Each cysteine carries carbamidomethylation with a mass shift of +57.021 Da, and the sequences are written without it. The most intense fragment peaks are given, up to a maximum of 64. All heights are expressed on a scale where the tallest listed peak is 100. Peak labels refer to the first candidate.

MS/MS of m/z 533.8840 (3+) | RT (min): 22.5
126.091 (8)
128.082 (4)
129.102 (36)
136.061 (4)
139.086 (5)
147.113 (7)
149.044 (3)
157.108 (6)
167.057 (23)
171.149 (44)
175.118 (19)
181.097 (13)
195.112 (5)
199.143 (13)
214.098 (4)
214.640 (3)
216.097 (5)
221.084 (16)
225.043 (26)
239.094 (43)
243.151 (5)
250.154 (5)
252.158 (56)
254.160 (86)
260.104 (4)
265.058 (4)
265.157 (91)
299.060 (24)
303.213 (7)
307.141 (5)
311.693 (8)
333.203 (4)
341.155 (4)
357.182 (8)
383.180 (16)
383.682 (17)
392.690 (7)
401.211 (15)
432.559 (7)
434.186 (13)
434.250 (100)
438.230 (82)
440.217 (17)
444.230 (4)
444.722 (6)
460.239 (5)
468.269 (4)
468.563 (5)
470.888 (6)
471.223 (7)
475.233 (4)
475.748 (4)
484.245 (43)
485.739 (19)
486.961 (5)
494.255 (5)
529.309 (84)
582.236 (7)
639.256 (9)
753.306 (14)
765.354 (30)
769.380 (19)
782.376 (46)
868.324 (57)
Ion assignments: y1 +K at 147.11; y2 +R at 303.21; y4 +PE at 529.31; y4^2 at 265.16; b2 +RP at 254.16; y1-18 at 129.10; y6-98^2 at 357.18; b3-18 at 333.20; b4-98 at 434.25
Candidate: RPPT[+79.9663]PCS[+79.9663]DPERK - 0.99
Formula: C59H100N20O26P2S
Bond coverage: 4 of 11
Protein match: HIRA-interacting protein 3 (HIRIP3, Q9BW71)
Observed mass: 1598.630 Da

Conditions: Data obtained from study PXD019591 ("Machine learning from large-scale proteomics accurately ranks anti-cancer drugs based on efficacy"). The sample material stems from Homo sapiens. Experimental condition: material: cancer cell line. Proteolysis was carried out with trypsin. Tandem mass spectra were obtained on Q Exactive Plus.